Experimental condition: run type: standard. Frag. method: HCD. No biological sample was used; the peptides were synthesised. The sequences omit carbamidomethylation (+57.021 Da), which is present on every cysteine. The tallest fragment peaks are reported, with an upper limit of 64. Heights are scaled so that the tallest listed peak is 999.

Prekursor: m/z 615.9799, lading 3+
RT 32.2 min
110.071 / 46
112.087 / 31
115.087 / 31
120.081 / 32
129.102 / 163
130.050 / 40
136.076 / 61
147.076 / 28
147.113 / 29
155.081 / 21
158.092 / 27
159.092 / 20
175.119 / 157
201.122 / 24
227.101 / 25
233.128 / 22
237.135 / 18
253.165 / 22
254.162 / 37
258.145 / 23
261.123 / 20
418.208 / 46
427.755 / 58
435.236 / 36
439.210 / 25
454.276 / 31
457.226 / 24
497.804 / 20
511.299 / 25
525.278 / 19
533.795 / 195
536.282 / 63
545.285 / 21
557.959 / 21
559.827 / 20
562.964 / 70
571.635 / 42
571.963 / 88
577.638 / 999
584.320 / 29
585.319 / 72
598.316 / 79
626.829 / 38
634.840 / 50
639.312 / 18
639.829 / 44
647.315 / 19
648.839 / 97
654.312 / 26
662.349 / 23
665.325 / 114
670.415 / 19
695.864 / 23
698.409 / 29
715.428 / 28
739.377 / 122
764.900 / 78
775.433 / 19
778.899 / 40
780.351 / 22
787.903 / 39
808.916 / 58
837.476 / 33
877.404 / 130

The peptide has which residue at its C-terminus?
Arginine, symbol R.

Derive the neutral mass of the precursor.
Result 1844.918 Da; calc: (m/z − 1.00728) × 3.

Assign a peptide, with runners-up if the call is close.
DPRSLMLRPDETPYR
Conf.: very high, 99%

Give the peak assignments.
y1 at 175.119, y3 at 435.236, y4 at 536.282, y5 at 665.325, y6 at 780.351, y7 at 877.404, y7 2+ at 439.210, y10 2+ at 639.312, y11 2+ at 695.864, y12 2+ at 739.377, y13 3+ at 545.285, y14 3+ at 577.638, b9 2+ at 533.795, y1-NH3 at 158.092, y3-NH3 at 418.208, y5-H2O at 647.315, y13-NH3 2+ at 808.916, b9-NH3 2+ at 525.278, internal PRSL at 454.276, internal PRSLM at 585.319, imm R-NH3 at 112.087, imm Y at 136.076